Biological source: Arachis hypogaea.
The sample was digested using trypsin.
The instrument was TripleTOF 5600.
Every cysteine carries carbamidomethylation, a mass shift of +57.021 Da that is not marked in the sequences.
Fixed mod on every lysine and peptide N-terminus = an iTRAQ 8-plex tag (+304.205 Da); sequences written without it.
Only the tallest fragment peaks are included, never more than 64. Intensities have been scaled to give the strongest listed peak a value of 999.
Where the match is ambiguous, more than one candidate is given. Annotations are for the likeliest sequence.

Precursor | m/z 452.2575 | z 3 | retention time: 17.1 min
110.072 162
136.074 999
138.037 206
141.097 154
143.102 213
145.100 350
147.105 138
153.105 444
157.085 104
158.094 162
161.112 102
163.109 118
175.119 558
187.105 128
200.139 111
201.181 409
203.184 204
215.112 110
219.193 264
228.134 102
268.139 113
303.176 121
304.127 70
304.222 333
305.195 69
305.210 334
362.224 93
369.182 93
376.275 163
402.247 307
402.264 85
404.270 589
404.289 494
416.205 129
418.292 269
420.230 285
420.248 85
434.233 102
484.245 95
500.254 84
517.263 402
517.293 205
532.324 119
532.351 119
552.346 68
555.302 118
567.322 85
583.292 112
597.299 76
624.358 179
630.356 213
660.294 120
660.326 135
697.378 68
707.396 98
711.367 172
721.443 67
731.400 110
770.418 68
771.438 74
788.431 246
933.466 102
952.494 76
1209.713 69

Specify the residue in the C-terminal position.
R, arginine.

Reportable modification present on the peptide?
No.

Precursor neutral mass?
Computed: 1353.751 Da. Method: (m/z − 1.00728) × 3.

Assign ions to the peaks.
y1 = 175.119, y2 = 303.176, y3 = 402.247, y4 = 517.263, y5 = 630.356, y6 = 731.400, y7 = 788.431, b3 = 624.358, y1-NH3 = 158.094, y4-NH3 = 500.254, y7-H2O = 770.418, y8-H2O = 933.466, b4-H2O = 707.396, immonium Y = 136.074, cleaved tag = 305.210

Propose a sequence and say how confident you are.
{"VYGTLDVQR": "99%"}

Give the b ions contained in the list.
b3.

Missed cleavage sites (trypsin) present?
No site was missed.